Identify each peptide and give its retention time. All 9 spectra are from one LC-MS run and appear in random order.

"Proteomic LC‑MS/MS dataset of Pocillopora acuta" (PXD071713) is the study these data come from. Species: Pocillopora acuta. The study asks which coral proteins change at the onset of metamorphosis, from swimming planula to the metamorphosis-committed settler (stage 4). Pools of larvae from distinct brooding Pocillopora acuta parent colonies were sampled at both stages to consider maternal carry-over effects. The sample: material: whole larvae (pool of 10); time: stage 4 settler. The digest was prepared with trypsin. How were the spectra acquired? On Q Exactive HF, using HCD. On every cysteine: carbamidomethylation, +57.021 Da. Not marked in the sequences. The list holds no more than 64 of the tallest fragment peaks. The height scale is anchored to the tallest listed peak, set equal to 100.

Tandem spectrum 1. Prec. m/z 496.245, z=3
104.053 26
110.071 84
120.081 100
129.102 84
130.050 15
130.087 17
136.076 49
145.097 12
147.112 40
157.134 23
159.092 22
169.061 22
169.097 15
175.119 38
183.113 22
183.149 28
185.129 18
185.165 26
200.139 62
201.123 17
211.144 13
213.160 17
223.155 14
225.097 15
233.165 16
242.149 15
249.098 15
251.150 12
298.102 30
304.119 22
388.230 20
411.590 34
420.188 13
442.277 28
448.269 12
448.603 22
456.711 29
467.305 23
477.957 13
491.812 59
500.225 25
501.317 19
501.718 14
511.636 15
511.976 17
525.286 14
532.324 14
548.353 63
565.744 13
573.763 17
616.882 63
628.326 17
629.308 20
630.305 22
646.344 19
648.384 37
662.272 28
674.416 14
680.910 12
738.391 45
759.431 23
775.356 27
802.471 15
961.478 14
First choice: NILFSHLDENER (very high, 99%)
Fragment assignments: y1 175.119, y5 662.272, y6 775.356, y7++ 456.711, y8++ 500.225, y9++ 573.763, y10++ 630.305, a2 200.139, imm. H 110.071, imm. F 120.081
Recorded at 28.8 min

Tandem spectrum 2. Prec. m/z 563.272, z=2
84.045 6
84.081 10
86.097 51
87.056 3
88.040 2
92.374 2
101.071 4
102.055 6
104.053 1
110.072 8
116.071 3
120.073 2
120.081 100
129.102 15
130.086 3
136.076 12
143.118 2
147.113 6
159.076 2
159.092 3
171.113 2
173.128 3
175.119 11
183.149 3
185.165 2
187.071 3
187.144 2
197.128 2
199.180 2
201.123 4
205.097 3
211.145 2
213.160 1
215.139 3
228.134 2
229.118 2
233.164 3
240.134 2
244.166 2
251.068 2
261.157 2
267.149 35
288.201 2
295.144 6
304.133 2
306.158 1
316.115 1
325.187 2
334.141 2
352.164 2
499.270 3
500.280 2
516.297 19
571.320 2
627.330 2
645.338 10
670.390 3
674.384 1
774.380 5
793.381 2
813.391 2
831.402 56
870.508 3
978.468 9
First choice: FFGEEPLMR (very high, 99%)
Fragment assignments: y1 175.119, y2 306.158, y4 516.297, y5 645.338, y6 774.380, y7 831.402, y8 978.468, b2 295.144, b3 352.164, y4-NH3 499.270, y5-H2O 627.330, y7-H2O 813.391, a2 267.149, int. GE-CO 159.076, int. PL-CO 183.149, int. GE 187.071, int. FG 205.097, int. PL 211.145, int. GEE 316.115, int. FGE 334.141, imm. E-H2O 84.045, imm. L/I 86.097, imm. E 102.055, imm. M 104.053, imm. F 120.081
Recorded at 32.9 min

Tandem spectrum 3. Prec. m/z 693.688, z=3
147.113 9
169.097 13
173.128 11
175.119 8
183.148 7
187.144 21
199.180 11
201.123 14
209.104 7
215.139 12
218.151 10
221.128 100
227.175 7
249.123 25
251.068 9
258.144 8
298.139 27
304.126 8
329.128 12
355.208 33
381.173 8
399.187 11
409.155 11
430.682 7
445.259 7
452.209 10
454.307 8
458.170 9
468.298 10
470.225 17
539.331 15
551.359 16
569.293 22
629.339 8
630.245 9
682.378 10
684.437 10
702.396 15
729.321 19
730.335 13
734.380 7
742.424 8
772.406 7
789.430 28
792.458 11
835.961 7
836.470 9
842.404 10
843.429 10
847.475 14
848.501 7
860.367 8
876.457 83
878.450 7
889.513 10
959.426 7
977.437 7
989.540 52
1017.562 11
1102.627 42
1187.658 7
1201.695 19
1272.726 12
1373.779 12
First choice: TFCPAETAVLLSSYALHAK (very high, 99%)
Fragment assignments: y1 147.113, y2 218.151, y3 355.208, y4 468.298, y5 539.331, y6 702.396, y7 789.430, y8 876.457, y9 989.540, y10 1102.627, y11 1201.695, y12 1272.726, y13 1373.779, y16++ 835.961, b2 249.123, b3 409.155, b9 977.437, y2-NH3 201.123, y7-NH3 772.406, b8-H2O 860.367, b9-H2O 959.426, a2 221.128, int. PA 169.097, int. LL-CO 199.180, int. HA 209.104, int. LL 227.175, int. PAE 298.139, int. CPA 329.128, int. PAET 399.187, int. CPAE 458.170, int. PAETA 470.225, int. PAETAV 569.293, y16++ 13C 836.470
Recorded at 46.5 min

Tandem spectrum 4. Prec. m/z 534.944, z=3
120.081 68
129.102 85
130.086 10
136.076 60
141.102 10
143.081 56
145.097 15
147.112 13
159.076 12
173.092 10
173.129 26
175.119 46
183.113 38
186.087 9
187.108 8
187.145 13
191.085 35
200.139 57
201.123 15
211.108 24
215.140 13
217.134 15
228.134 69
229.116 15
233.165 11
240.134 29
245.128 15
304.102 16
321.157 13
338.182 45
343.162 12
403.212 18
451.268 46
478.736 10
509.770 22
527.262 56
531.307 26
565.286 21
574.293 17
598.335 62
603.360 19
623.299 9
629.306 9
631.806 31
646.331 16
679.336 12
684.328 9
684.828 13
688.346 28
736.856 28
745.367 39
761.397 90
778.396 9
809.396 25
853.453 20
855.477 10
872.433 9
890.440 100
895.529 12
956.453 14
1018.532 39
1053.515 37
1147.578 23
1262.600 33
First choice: INLDEKEYFIYR (very high, 99%)
Fragment assignments: y1 175.119, y2 338.182, y3 451.268, y4 598.335, y5 761.397, y6 890.440, y7 1018.532, y7++ 509.770, y8 1147.578, y8++ 574.293, y9 1262.600, y9++ 631.806, y10++ 688.346, y11++ 745.367, b2 228.134, y2-NH3 321.157, y6-H2O 872.433, y8-H2O++ 565.286, y10-H2O++ 679.336, y11-NH3++ 736.856, b2-NH3 211.108, a2 200.139, int. LD-CO 201.123, int. LD 229.116, int. NLD 343.162, imm. F 120.081, imm. Y 136.076
Recorded at 31.8 min

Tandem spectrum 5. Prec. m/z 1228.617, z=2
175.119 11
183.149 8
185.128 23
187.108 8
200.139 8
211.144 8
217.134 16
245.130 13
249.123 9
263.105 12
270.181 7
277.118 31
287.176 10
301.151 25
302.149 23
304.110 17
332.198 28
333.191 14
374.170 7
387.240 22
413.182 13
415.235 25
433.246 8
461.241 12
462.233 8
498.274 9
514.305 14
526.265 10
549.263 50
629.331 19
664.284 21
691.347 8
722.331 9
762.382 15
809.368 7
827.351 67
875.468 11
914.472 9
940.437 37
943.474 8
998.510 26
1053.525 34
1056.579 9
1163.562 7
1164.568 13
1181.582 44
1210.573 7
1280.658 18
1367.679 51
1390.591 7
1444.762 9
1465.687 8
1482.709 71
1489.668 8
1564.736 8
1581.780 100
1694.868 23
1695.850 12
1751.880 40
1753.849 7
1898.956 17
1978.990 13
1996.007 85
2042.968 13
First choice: AIFEPFGIVDSVQLIYDSETGR (very high, 99%)
Fragment assignments: y1 175.119, y3 333.191, y4 462.233, y5 549.263, y6 664.284, y7 827.351, y8 940.437, y9 1053.525, y10 1181.582, y11 1280.658, y12 1367.679, y13 1482.709, y14 1581.780, y15 1694.868, y16 1751.880, y17 1898.956, y18 1996.007, y18++ 998.510, b2 185.128, b3 332.198, b4 461.241, b7 762.382, b8 875.468, y10-H2O 1163.562, y10-NH3 1164.568, y13-NH3 1465.687, y14-NH3 1564.736, y18-NH3 1978.990, a4 433.246, int. SV 187.108, int. PF-CO 217.134, int. PF 245.130, int. FE-CO 249.123, int. GIV 270.181, int. FE 277.118, int. PFG 302.149, int. FEP 374.170, int. PFGI 415.235, int. PFGIV 514.305, int. PFGIVD 629.331
Recorded at 57.3 min

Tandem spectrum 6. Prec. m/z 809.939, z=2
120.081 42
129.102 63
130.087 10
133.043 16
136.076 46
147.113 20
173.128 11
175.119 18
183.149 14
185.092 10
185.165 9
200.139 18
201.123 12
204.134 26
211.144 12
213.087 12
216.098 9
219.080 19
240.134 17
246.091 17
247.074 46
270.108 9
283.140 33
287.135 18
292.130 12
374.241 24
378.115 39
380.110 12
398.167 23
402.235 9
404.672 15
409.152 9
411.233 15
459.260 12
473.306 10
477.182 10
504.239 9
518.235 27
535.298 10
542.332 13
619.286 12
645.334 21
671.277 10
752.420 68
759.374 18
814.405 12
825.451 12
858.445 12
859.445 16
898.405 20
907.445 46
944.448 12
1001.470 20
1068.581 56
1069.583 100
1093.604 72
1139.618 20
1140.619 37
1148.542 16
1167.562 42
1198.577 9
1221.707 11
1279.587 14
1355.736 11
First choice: DPGQKPFTFQVGLGK (high, 90%)
Fragment assignments: y1 147.113, y2 204.134, y4 374.241, y5 473.306, y10 1093.604, y11 1221.707, y14++ 752.420, b2 213.087, b3 270.108, b4 398.167, y1-H2O 129.102, y1-NH3 130.087, b9-NH3 1001.470, a2 185.092, int. PGQ 283.140, int. PGQK 411.233, imm. F 120.081
Probably mixed in: DMMVAPIVNPGQTSR (2+, m/z 808.40): y1 175.119, b2 247.074, b3 378.115, b4 477.182, y6 645.334, y7 759.374, y8 858.445, y10 1068.581, y11 1139.618
Recorded at 32.8 min

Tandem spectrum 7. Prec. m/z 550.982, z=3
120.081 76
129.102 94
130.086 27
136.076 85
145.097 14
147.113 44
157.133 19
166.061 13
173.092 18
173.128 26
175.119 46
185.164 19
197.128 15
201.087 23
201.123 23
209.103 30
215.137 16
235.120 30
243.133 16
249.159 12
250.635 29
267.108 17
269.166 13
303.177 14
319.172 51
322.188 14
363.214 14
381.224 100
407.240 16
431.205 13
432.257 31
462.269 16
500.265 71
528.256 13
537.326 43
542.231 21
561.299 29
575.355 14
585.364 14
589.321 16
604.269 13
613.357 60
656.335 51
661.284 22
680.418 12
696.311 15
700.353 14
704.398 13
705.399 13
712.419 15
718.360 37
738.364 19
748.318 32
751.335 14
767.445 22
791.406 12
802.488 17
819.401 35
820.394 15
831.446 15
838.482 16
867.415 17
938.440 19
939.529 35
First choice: RVPM(+15.99)IVTASSLVPHK (very high, 99%)
Fragment assignments: y1 147.113, y3 381.224, y6 680.418, y7 767.445, y8 838.482, y9 939.529, b4 500.265, b4++ 250.635, b5 613.357, b6 712.419, b7++ 407.240, y1-H2O 129.102, y1-NH3 130.086, y3-H2O 363.214, b2-NH3++ 120.081
Recorded at 27.5 min

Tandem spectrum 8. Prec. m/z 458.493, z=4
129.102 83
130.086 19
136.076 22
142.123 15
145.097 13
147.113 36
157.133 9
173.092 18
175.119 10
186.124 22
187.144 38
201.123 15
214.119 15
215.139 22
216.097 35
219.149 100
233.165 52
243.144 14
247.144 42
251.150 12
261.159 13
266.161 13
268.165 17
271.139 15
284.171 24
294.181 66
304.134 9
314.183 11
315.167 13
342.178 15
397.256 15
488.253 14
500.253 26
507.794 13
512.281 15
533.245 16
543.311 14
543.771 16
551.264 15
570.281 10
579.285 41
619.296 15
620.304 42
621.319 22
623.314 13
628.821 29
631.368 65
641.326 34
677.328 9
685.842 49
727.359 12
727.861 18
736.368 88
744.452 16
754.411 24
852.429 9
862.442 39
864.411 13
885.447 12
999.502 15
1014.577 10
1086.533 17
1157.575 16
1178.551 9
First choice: VFITNVASHGGKPNDFK (very high, 99%)
Fragment assignments: y1 147.113, y2 294.181, y5 620.304, y8 862.442, y9 999.502, y9++ 500.253, y10 1086.533, y10++ 543.771, y11 1157.575, y11++ 579.285, y12++ 628.821, y13++ 685.842, y14++ 736.368, b2 247.144, y1-H2O 129.102, y1-NH3 130.086, y11-H2O++ 570.281, y13-NH3++ 677.328, y14-H2O++ 727.359, y14-NH3++ 727.861, a2 219.149, int. GK 186.124, int. IT-CO 187.144, int. NV 214.119, int. IT 215.139, int. TN 216.097, int. FI-CO 233.165, int. GGK 243.144, int. FI 261.159, int. TNV 315.167
Recorded at 23.9 min

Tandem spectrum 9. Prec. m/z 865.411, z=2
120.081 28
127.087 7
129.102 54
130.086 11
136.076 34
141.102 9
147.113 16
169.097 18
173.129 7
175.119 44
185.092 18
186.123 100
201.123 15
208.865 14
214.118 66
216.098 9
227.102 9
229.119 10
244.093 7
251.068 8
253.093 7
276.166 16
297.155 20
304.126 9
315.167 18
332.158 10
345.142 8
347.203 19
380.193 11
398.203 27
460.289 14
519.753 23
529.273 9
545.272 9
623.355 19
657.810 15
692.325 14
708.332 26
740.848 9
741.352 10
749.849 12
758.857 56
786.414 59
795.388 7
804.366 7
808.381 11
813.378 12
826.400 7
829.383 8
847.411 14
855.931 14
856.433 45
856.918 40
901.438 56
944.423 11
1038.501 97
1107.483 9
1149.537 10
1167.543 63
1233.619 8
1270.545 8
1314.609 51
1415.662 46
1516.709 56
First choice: NVTTFEHDYYIATR (very high, 99%)
Fragment assignments: y1 175.119, y2 276.166, y3 347.203, y4 460.289, y5 623.355, y6 786.414, y7 901.438, y8 1038.501, y8++ 519.753, y9 1167.543, y10 1314.609, y10++ 657.810, y11 1415.662, y11++ 708.332, y12 1516.709, y12++ 758.857, y13++ 808.381, b2 214.118, b3 315.167, b6 692.325, b7 829.383, b9 1107.483, b10 1270.545, y9-H2O 1149.537, y12-H2O++ 749.849, b3-H2O 297.155, b4-H2O 398.203, b5-H2O 545.272, a2 186.123, int. VT-CO 173.129, int. VT 201.123, int. HD 253.093, imm. F 120.081, imm. Y 136.076
Recorded at 28.3 min